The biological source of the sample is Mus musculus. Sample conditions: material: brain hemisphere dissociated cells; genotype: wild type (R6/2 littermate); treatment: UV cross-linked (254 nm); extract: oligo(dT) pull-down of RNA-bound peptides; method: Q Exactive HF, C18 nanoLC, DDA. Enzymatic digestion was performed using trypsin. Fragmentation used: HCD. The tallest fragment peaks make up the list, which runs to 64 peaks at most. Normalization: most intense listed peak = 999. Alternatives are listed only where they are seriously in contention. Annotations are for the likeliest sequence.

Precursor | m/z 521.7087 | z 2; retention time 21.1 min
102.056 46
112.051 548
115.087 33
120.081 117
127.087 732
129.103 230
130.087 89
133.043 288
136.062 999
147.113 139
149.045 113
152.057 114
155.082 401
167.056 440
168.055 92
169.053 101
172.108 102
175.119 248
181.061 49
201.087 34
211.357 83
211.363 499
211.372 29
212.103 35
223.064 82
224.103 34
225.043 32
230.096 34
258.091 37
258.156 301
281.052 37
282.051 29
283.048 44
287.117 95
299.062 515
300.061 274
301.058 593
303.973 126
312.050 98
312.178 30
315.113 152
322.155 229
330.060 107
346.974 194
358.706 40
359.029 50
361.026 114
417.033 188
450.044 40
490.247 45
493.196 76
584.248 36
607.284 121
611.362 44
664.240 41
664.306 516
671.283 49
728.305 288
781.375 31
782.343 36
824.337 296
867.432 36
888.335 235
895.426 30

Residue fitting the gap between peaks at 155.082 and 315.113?
A difference of 160.031 is observed; it matches cysteine (C) with carbamidomethylation, residue mass 160.031.

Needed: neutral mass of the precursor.
A neutral mass of 1041.403 Da follows from (m/z − 1.00728) × 2.

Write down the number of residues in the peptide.
9 residues in total.

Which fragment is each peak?
175.119 [y_1 +R], 322.155 [y_2 +M[+15.9949]], 584.248 [y_4 +FD], 671.283 [y_5 +S], 728.305 [y_6 +G], 888.335 [y_7 +C[+57.0215]], 493.196 [y_8(2+) +P], 155.082 [b_2 +GP], 315.113 [b_3 +C[+57.0215]], 258.156 [y_2-CH4SO], 607.284 [y_5-CH4SO], 664.306 [y_6-CH4SO], 824.337 [y_7-CH4SO], 127.087 [a_2], 287.117 [a_3], 664.240 [int. PC[+57.0215]GSFD], 120.081 [immonium F], 133.043 [immonium C(cam)]

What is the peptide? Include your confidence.
GPC[+57.0215]GSFDM[+15.9949]R (prob. 99%)